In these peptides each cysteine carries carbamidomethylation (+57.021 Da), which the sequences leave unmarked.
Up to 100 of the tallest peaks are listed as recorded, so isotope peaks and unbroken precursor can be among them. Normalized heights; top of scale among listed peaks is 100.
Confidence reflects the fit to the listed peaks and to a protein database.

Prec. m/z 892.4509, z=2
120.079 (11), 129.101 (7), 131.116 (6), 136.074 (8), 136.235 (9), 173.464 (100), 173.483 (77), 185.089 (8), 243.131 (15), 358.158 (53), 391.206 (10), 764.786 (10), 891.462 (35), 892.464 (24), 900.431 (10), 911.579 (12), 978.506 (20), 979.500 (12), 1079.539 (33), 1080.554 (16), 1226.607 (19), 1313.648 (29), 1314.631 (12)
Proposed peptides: {"IEDLSFTSPFCLQVK": "very likely"}
Formula: C81H126N18O25S | Cleavages seen: 6 of 14 | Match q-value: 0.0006
Peak assignments: immonium F = 120.079 | y(1)-H2O = 129.101 | SP internal = 185.089 | b(2) = 243.131 | b(3) = 358.158 | y(8) = 978.506 | y(9) = 1079.539 | y(10) = 1226.607 | y(11) = 1313.648

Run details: Sample source (organism): Labeo rohita. Experimental condition: material: intestine tissue; treatment: vehicle (PBS injection); time: 48 hours post infection. Enzyme used for proteolysis: trypsin. Mass spectrometer: Orbitrap Fusion. Fragmentation method: HCD.